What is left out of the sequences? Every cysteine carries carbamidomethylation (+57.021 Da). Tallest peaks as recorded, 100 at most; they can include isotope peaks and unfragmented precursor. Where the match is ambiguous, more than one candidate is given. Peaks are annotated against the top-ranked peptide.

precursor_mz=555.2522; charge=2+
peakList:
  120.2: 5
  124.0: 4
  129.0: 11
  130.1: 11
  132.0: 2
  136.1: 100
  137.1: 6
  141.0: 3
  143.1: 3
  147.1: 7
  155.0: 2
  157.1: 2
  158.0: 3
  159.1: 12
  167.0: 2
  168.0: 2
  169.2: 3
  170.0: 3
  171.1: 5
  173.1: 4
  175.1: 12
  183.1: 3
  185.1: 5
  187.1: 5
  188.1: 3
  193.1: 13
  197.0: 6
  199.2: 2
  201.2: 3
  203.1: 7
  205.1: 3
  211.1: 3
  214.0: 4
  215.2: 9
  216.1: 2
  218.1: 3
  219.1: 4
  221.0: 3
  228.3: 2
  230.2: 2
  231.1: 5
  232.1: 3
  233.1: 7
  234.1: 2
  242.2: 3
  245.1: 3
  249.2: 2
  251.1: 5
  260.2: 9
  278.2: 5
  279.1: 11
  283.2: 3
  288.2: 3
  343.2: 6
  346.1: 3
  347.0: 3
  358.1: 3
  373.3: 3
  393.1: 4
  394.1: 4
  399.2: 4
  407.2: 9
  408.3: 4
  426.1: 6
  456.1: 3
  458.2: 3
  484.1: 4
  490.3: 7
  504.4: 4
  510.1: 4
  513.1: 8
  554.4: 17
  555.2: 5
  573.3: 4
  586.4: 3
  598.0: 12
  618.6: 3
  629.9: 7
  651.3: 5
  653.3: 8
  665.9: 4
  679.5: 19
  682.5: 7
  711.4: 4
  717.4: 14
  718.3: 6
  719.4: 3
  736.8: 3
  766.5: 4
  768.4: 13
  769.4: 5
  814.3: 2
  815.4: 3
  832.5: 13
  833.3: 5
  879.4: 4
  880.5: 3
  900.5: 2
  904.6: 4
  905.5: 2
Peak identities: y1 147.1; y2 260.2; y3 407.2; y5 717.4; y6 832.5; b3 278.2; b4 393.1; y1-H2O 129.0; y1-NH3 130.1; y6-NH3 815.4; F immonium 120.2; Y immonium 136.1; y5 M+1 718.3; y6 M+1 833.3
Suggested sequence: GGYDYFM[Oxidation]LK - almost certain, 99%
Explained intensity: 33%
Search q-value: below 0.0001
Protein match: Glutamine--fructose-6-phosphate aminotransferase [isomerizing] (glmS, O68956)
Protein positions: 263-271
Protein's organism: Mycolicibacterium smegmatis

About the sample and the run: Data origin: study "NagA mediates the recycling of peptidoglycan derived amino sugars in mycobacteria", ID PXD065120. The biological material was derived from Mycolicibacterium smegmatis. Conditions of this sample: material: whole cells; medium: Middlebrook 7H9; time: mid-exponential phase (OD600 0.8); genotype: nagA deletion mutant. The protein sample was treated with trypsin for digestion. Mass spectrometer: Orbitrap Fusion. Low-resolution MS/MS; allow 0.5 m/z on fragment masses.